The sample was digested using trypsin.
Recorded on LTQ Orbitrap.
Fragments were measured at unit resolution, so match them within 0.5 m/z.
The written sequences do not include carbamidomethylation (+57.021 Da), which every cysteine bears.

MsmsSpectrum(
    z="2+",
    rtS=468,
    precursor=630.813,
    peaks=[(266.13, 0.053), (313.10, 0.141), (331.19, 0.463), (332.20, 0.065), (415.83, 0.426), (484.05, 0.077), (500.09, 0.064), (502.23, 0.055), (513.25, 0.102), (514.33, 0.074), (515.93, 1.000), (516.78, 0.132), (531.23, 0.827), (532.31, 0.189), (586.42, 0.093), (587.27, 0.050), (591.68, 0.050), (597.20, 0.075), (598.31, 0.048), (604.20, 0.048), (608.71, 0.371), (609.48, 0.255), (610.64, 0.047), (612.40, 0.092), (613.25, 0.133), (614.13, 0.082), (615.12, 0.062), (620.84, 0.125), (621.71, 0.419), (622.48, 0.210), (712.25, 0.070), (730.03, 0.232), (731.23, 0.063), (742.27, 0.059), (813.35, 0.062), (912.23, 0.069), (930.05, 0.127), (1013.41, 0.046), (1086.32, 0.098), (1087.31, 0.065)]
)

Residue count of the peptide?
11 residues long.

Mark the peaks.
331.19 → y2 +RR
531.23 → y4 +AE
415.83 → y7^2+ +ALD
515.93 → y9^2+ +AE
502.23 → b5
730.03 → b7 +LD
930.05 → b9 +AE
1086.32 → b10 +R
313.10 → y2-18
513.25 → y4-18
742.27 → y6-17
813.35 → y7-17
1013.41 → y9-17
484.05 → b5-18
597.20 → b6-18
712.25 → b7-18
912.23 → b9-18
621.71 → prec-18^2+
532.31 → y4 13C
731.23 → b7 13C
1087.31 → b10 13C

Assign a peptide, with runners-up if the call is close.
TEAEALDAERR
Assignment confidence: confident

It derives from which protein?
DUF2968 domain-containing protein (GJQ57_04250, A0A7X2L9A4, Ralstonia pickettii), residues 222 to 232; the same sequence is also encoded elsewhere (other genes: 2).

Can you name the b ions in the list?
b5, b7, b9 and b10.

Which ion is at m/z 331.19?
m/z 331.19, ion y2, the last 2 residues (RR), charge 1+.